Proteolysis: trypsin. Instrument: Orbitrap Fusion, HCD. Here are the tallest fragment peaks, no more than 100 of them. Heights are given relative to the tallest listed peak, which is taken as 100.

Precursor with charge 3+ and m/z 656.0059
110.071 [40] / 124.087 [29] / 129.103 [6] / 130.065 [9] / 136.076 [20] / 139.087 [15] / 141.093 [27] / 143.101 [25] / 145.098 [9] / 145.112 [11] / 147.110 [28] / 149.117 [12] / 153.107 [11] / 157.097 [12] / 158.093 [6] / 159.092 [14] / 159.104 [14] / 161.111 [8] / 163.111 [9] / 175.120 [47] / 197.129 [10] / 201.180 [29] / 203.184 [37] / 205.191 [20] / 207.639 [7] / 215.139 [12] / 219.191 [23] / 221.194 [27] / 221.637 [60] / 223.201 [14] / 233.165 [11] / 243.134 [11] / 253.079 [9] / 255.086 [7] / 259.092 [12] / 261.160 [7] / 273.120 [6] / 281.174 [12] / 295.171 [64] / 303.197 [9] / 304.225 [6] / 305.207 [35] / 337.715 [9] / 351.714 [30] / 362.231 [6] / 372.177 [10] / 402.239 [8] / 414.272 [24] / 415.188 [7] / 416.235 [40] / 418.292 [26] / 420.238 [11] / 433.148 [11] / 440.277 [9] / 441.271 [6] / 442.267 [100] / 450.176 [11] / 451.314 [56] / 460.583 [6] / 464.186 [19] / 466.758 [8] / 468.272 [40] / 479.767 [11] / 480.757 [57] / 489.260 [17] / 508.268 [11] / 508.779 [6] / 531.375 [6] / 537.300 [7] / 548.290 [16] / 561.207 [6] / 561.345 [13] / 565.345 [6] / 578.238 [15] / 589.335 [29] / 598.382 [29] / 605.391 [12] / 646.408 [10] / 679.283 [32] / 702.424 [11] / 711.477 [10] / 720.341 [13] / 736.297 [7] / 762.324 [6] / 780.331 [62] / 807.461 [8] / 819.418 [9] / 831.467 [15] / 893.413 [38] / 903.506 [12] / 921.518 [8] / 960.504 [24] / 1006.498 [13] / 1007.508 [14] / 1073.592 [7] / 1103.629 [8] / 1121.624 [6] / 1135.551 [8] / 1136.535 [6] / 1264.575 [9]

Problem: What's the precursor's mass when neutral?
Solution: M = (m/z − 1.00728) × 3 = 1964.996 Da.

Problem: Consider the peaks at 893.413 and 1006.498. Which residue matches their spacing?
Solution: A difference of 113.085 is observed; it matches leucine or isoleucine (L/I), residue mass 113.084.

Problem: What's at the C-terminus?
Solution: R = arginine.

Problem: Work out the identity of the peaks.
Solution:
  175.120 y(1) +R
  450.176 y(3) +C(+57.02)D
  578.238 y(4) +Q
  679.283 y(5) +T
  780.331 y(6) +T
  893.413 y(7) +L
  1006.498 y(8) +L
  1135.551 y(9) +E
  1264.575 y(10) +E
  442.267 b(1) +(+304.21)-H
  221.637 b(1)++
  589.335 b(2) +F
  295.171 b(2)++
  702.424 b(3) +L
  351.714 b(3)++
  831.467 b(4) +E
  416.235 b(4)++
  960.504 b(5) +E
  480.757 b(5)++
  1073.592 b(6) +L
  537.300 b(6)++
  158.093 y(1)-NH3
  273.120 y(2)-NH3
  433.148 y(3)-NH3
  561.207 y(4)-NH3
  762.324 y(6)-H2O
  414.272 a(1)
  561.345 a(2)
  197.129 int LT-H2O
  215.139 int LT
  233.165 int FL-CO
  243.134 int LE
  259.092 int EE
  261.160 int FL
  372.177 int LEE
  110.071 immonium H
  1007.508 y(8) isotope

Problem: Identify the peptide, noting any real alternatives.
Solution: (+304.21)-HFLEELLTTQC(+57.02)DR, probability 99%

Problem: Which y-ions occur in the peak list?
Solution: y1, y3, y4, y5, y6, y7, y8, y9 and y10.

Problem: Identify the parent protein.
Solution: Myosin light chain phosphorylatable fast skeletal muscle protein (Mylpf, Q19AA7), residues 118 to 130 (not unique: other genes encoding it, 2).